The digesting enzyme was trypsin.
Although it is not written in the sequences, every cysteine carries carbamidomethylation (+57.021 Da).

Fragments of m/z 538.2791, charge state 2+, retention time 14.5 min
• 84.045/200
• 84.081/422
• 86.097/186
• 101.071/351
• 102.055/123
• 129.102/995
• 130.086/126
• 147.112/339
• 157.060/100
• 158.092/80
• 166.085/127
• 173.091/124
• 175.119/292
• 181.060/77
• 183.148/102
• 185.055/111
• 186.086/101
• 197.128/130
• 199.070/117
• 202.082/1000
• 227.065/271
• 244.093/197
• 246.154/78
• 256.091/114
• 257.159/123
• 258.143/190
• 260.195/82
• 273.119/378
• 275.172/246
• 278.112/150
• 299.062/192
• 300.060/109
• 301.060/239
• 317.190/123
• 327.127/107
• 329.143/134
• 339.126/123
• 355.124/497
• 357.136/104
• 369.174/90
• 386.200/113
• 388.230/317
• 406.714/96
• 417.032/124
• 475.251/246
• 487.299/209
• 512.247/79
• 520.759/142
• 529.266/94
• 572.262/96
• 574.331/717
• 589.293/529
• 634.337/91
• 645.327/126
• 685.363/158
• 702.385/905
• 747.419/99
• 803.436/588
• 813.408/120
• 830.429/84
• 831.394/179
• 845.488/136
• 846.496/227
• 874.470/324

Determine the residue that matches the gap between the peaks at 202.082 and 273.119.
The gap comes to 71.037. The residue that fits is alanine (A), residue mass 71.037.

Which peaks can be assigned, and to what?
202.082,b2
702.385,y7
574.331,y6
803.436,y8
273.119,b3
101.071,imm(Q)
874.470,y9
388.230,y4
175.119,y1
487.299,y5
84.045,imm(Q-NH3)
258.143,internal SVA
685.363,y7-NH3
317.190,y3
256.091,b3-NH3
386.200,internal QSVA
185.055,b2-NH3
357.136,b4-NH3
529.266,prec-H2O²⁺
158.092,y1-NH3
246.154,y2

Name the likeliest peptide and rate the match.
SNATQSVAAAR
Conf.: 99%

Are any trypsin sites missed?
None.

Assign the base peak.
m/z 202.082 is assigned as b2, that is, the first 2 residues (SN), charge 1+.

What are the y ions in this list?
y1, y2, y3, y4, y5, y6, y7, y8 and y9.

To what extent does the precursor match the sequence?
The calculated value is m/z 538.2782, and the resulting error is +1.7 ppm.